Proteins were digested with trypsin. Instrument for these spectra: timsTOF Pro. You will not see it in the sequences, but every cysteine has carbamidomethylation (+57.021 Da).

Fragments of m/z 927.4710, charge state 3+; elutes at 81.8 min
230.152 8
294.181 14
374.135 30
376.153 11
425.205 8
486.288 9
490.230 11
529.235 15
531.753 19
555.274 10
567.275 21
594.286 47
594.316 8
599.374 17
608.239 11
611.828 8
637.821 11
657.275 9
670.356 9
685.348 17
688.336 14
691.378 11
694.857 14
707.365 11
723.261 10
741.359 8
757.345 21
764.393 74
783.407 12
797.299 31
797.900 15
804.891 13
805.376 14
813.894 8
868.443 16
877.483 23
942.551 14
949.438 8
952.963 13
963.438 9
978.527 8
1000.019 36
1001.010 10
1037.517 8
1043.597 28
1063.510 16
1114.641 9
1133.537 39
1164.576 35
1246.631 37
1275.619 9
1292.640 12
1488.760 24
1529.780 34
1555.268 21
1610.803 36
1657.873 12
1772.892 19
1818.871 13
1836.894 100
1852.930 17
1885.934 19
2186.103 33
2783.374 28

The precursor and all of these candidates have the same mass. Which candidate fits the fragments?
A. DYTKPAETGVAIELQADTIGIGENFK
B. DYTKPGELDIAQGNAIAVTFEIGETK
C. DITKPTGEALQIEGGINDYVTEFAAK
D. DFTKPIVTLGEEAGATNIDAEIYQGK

A.

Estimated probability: 0.99
Fragment ions: 294.181 y2; 490.230 b4-H2O; 531.753 b10²⁺; 555.274 PAETGV internal; 567.275 b11²⁺; 594.286 y5; 637.821 y12-H2O²⁺; 688.336 b13²⁺; 694.857 y13-NH3²⁺; 707.365 y6; 764.393 y7; 805.376 b7; 877.483 y8; 963.438 b9; 978.527 y9; 1000.019 b19-H2O²⁺; 1037.517 b20²⁺; 1133.537 b11; 1164.576 y11; 1246.631 b12; 1275.619 y12-NH3; 1292.640 y12; 1488.760 b14; 1885.934 b18-H2O